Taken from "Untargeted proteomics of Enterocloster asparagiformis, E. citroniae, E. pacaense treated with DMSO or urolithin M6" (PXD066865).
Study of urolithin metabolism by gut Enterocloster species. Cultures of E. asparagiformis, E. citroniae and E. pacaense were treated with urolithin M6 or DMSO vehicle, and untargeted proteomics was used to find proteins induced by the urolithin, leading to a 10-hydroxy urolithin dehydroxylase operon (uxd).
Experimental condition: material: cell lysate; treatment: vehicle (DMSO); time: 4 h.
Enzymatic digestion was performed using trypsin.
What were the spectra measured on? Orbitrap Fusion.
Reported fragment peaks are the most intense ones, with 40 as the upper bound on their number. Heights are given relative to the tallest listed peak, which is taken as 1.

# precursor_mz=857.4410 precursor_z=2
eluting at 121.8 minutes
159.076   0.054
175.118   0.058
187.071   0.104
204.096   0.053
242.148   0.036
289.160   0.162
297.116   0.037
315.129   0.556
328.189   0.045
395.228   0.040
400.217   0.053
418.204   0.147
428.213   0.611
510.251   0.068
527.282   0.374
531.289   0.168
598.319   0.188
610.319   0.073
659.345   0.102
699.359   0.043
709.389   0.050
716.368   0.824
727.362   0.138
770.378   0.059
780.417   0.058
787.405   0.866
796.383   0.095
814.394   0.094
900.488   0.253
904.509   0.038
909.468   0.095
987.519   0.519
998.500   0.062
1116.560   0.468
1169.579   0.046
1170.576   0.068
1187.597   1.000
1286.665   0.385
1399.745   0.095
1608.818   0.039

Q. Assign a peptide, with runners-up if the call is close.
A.
- DAQLVAESIAGQLENR [99%]

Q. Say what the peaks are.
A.
ion	m/z
y(1)	175.118
y(2)	289.160
y(3)	418.204
y(4)	531.289
y(5)	659.345
y(6)	716.368
y(7)	787.405
y(8)	900.488
y(9)	987.519
y(10)	1116.560
y(11)	1187.597
y(12)	1286.665
y(13)	1399.745
b(2)	187.071
b(3)	315.129
b(4)	428.213
b(5)	527.282
b(6)	598.319
b(7)	727.362
b(8)	814.394
y(7)-NH3	770.378
y(11)-H2O	1169.579
y(11)-NH3	1170.576
b(3)-H2O	297.116
b(5)-NH3	510.251
b(8)-H2O	796.383
b(9)-H2O	909.468
a(2)	159.076
a(4)	400.217
int(QL)	242.148

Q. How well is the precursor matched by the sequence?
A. Calc. m/z 857.4419, error -1.1 ppm.